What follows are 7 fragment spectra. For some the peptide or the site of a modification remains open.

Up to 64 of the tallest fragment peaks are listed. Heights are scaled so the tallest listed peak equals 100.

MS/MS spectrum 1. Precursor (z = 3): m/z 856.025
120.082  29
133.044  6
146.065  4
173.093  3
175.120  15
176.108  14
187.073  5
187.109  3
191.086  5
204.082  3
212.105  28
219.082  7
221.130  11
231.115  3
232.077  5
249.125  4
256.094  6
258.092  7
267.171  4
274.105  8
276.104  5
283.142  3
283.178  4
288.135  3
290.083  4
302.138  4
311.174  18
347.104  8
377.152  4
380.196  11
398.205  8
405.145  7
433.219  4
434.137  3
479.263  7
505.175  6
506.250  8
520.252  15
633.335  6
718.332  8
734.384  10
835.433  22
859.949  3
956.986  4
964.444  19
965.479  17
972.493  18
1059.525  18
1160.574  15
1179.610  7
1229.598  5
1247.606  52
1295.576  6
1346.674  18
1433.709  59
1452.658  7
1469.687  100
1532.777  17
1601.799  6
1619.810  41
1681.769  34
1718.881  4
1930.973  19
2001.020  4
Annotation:
  120.082 imm. F
  175.120 y1
  221.130 a2
  231.115 b2-H2O
  249.125 b2
  288.135 b3-H2O
  506.250 internal DPHR
  718.332 internal PDPHRD
  964.444 y8
  1452.658 y12-NH3
  1469.687 y12
  1681.769 y14
Top hit: FTGSFDDDPDPHRDPYGEEVDR - possible

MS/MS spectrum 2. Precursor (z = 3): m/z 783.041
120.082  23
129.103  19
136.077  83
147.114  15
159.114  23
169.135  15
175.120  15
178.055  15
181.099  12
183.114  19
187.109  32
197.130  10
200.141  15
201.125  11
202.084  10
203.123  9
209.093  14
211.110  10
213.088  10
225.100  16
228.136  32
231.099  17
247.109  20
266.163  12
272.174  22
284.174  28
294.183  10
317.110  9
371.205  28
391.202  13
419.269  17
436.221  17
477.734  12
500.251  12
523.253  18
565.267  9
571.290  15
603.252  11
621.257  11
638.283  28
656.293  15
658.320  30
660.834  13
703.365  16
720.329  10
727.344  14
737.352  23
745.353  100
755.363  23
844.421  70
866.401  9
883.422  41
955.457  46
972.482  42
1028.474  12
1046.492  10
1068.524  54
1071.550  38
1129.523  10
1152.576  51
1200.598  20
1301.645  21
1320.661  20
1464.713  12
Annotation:
  129.103 y1-H2O
  136.077 imm. Y
  147.114 y1
  159.114 internal VS-CO
  187.109 internal VS
  200.141 internal LN-CO
  202.084 internal NS
  209.093 b2-H2O
  213.088 internal TE-H2O
  225.100 internal SH
  228.136 internal LN
  231.099 internal TE
  266.163 y2-H2O
  284.174 y2
  317.110 internal NSD
  371.205 y3
  391.202 internal VQY
  436.221 b4-H2O
  477.734 y9-H2O^2+
  500.251 y4
  523.253 b5-H2O
  571.290 y5
  638.283 b6-H2O
  656.293 b6
  658.320 y6
  727.344 y7-H2O
  737.352 b7-H2O
  745.353 y7
  755.363 b7
  844.421 y8
  866.401 b8-NH3
  883.422 b8
  955.457 y9-NH3
  972.482 y9
  1028.474 b9-H2O
  1046.492 b9
  1071.550 y10
  1129.523 b10-H2O
  1200.598 y11
  1301.645 y12
  1464.713 y13
Top hit: EPLNSDVQYTEVQVSSAESHK - confident
Elemental formula: C99H155N27O39; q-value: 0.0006

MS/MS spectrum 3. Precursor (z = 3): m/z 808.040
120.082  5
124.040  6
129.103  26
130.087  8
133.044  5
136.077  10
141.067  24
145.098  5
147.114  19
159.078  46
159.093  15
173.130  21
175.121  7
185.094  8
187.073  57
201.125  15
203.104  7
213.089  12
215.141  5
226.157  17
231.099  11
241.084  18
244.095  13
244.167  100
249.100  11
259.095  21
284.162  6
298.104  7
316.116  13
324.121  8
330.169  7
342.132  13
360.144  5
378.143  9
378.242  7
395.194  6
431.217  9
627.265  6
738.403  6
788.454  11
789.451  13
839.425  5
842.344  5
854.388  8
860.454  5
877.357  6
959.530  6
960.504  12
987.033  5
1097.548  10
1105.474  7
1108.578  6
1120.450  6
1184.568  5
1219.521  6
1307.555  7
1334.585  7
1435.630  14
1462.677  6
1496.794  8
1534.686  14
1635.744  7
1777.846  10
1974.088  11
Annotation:
  129.103 y1-H2O
  130.087 y1-NH3
  133.044 imm. C(cam)
  136.077 imm. Y
  147.114 y1
  159.078 a2
  187.073 b2
  226.157 y2-H2O
  244.167 y2
  298.104 b3-H2O
  316.116 b3
  330.169 internal ETV
  342.132 internal EET-H2O
  360.144 internal EET
  431.217 internal ETVT
  627.265 b6-H2O
  1097.548 y9
  1462.677 y12
  1777.846 y15
Top hit: GEEETVTTLDYSHC[+57.0215]SLEQVPK - probable
Elemental formula: C102H160N26O40S; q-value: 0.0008

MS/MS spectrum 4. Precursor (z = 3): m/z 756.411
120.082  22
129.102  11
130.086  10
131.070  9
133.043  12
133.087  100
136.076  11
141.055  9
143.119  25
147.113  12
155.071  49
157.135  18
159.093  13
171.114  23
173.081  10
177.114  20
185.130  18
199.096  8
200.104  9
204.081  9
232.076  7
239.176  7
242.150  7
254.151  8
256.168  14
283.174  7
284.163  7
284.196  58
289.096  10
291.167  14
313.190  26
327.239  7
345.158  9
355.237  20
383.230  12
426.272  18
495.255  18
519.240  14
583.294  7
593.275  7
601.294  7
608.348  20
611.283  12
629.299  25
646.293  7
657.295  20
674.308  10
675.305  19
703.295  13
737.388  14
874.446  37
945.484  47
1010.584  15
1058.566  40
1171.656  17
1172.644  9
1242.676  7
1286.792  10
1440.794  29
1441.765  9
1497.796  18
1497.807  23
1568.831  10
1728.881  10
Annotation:
  120.082 imm. F
  129.102 y1-H2O
  130.086 y1-NH3
  133.043 imm. C(cam)
  143.119 a2
  147.113 y1
  157.135 internal IA-CO
  171.114 b2
  185.130 internal IA
  204.081 internal C[+57.0215]A-CO
  232.076 internal C[+57.0215]A
  256.168 internal IAA
  284.196 b3
  289.096 internal C[+57.0215]AG
  291.167 y3
  327.239 a4
  345.158 internal AIC[+57.0215]
  355.237 b4
  383.230 internal PTAL
  426.272 b5
  495.255 y5
  608.348 y6
  737.388 y7
  874.446 y8
  945.484 y9
  1058.566 y10
  1171.656 y11
  1242.676 y12
  1440.794 y14
  1497.807 y15
  1568.831 y16
  1728.881 y17
Top hit: GLIAAIC[+57.0215]AGPTALLAHEIGFGSK - confident
Elemental formula: C102H167N27O29S; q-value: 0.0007

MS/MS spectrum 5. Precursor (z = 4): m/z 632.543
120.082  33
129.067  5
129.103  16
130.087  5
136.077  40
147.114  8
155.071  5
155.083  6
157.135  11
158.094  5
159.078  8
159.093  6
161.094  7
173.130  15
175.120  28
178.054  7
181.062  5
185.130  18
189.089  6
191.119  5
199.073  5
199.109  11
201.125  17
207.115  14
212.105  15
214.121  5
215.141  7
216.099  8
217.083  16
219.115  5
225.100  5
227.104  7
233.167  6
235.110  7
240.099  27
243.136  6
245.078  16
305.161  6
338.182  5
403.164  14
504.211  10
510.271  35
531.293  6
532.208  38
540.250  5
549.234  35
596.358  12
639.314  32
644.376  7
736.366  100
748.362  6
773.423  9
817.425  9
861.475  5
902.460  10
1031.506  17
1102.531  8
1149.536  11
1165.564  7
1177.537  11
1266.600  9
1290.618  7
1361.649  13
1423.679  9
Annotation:
  120.082 imm. F
  158.094 y1-NH3
  175.120 y1
  217.083 a2
  245.078 b2
  305.161 y2-NH3
  338.182 internal SHL
  510.271 y4
  639.314 y5
  736.366 y6
  1149.536 a11
  1177.537 b11
  1290.618 b12
  1361.649 b13
Top hit: DEVSHLQSGSHLANNSDPESTFR - probable
Elemental formula: C104H159N33O41; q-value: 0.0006

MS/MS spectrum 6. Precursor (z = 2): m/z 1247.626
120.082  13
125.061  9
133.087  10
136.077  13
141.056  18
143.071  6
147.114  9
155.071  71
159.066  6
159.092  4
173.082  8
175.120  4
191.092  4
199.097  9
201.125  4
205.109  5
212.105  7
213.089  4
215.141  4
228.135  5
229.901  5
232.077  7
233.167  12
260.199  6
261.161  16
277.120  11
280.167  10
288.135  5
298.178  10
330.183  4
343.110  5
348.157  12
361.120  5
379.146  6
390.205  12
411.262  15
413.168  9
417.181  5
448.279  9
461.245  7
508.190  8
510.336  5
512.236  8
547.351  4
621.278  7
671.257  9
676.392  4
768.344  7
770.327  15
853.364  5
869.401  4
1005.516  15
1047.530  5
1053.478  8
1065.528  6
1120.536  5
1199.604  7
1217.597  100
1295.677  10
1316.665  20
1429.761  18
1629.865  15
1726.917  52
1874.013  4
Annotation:
  120.082 imm. F
  147.114 y1
  201.125 internal SI
  213.089 internal PD
  232.077 internal AC[+57.0215]
  233.167 a2
  260.199 y2
  261.161 b2
  277.120 internal FE
  280.167 internal PSI-H2O
  298.178 internal PSI
  343.110 internal EAC[+57.0215]-H2O
  348.157 internal FEA
  361.120 internal EAC[+57.0215]
  379.146 internal AC[+57.0215]F
  390.205 b3
  411.262 internal PSIL
  413.168 internal PDAE
  448.279 y4
  461.245 b4
  508.190 internal FEAC[+57.0215]
  510.336 internal PSILV
  547.351 y5
  621.278 b5
  671.257 internal PDAEEE
  676.392 y6
  768.344 b6
  1005.516 y9
  1120.536 y10
  1217.597 y11
  1316.665 y12
  1429.761 y13
  1629.865 y15
  1726.917 y16
  1874.013 y17
Top hit: IFEAC[+57.0215]FPSILVPDAEEEVTSLK - confident
Elemental formula: C113H176N24O37S; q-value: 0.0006

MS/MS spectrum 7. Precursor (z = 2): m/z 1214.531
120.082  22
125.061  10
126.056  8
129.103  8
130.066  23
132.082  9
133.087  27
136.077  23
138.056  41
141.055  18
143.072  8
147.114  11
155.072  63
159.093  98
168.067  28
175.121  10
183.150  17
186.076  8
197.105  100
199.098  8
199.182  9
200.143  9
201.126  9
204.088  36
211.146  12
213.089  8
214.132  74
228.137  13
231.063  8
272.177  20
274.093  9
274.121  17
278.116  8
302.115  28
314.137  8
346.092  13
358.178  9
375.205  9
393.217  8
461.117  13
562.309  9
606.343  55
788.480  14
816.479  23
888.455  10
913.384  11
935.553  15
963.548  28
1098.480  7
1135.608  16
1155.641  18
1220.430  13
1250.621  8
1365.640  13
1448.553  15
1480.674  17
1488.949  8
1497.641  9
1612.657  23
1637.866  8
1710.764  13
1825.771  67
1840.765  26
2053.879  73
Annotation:
  120.082 imm. F
  159.093 imm. W
  183.150 internal PL-CO
  197.105 b2-NH3
  211.146 internal PL
  214.132 b2
  231.063 internal DD
  274.121 internal DW-CO
  302.115 internal DW
  346.092 internal DDD
  375.205 y3
  393.217 internal PPPT
  461.117 internal DDDD
  606.343 b6
  788.480 a8
  816.479 b8
  913.384 b17^2+
  935.553 a9
  963.548 b9
  1135.608 b11
  1250.621 b12
  1365.640 b13
  1480.674 b14
  1710.764 b16
  1825.771 b17
  2053.879 b19
Top hit: GRPPPTPLFGDDDDDDDIDWLG - probable
Elemental formula: C106H150N26O40; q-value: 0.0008

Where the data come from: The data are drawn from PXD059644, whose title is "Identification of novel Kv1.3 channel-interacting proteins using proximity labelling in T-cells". The sample under study is from Homo sapiens. Proteolysis: trypsin. The mass spectrometer was Q Exactive. The software merged each recognised isotope cluster into one peak at charge 1.